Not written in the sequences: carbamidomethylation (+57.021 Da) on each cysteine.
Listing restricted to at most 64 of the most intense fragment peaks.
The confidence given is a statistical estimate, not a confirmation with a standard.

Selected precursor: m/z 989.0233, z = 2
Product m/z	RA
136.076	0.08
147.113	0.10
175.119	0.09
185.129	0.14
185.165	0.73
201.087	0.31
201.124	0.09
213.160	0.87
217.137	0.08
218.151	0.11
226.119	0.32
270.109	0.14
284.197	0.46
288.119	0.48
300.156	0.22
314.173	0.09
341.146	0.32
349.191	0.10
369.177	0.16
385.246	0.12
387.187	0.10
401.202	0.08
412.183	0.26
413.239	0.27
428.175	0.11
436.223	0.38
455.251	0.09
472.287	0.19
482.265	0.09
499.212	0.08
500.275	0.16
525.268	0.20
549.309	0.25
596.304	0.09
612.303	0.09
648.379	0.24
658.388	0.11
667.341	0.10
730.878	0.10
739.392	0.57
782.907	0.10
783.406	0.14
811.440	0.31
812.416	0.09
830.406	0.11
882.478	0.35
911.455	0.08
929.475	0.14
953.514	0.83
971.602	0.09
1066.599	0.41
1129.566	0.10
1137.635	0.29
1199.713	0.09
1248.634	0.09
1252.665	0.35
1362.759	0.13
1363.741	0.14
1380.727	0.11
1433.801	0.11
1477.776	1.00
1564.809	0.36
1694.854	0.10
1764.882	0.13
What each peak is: 147.113 y1 +K, 218.151 y2 +A, 349.191 y3 +M, 436.223 y4 +S, 549.309 y5 +I, 648.379 y6 +V, 811.440 y7 +Y, 882.478 y8 +A, 953.514 y9 +A, 1066.599 y10 +I, 1137.635 y11 +A, 1252.665 y12 +D, 1380.727 y13 +Q, 1477.776 y14 +P, 739.392 y14^2, 1564.809 y15 +S, 782.907 y15^2, 1764.882 y17 +AE, 213.160 b2 +VI, 284.197 b3 +A, 413.239 b4 +E, 500.275 b5 +S, 911.455 b9, 201.124 y2-NH3, 730.878 y14-NH3^2, 482.265 b5-H2O, 185.165 a2, 385.246 a4, 185.129 internal IA, 201.087 internal AE, 226.119 internal PQ, 270.109 internal AES-H2O, 288.119 internal AES, 300.156 internal DAI, 314.173 internal IAE, 341.146 internal PQD, 401.202 internal IAES, 412.183 internal PQDA, 428.175 internal SPQD, 525.268 internal PQDAI, 596.304 internal PQDAIA, 136.076 immonium Y, 783.406 y15^2 M+1
Call: VIAESPQDAIAAYVISMAK [99%]
Modified residues: none; Chemical formula: C88H145N21O28S; Share of listed intensity explained: 84%; Backbone bonds with an ion: 17 of 18; From protein: Phosphoenolpyruvate carboxylase (ppc, Q7MAX5); Observed mass: 1976.032 Da; Order taken from the database: V1-I2

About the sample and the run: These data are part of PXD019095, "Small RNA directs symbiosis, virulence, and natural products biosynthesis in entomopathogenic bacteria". The biological source of the sample is Photorhabdus laumondii. The study examines how the Hfq-dependent small RNA ArcZ controls specialized metabolite production in entomopathogenic bacteria by base-pairing with the mRNA of the repressor HexA. Label-free proteomics of bacterial cell pellets was used alongside transcriptomics to describe the regulon. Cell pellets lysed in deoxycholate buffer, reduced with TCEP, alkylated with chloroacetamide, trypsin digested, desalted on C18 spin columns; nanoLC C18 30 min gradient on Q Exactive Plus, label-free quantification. Enzyme used for proteolysis: trypsin.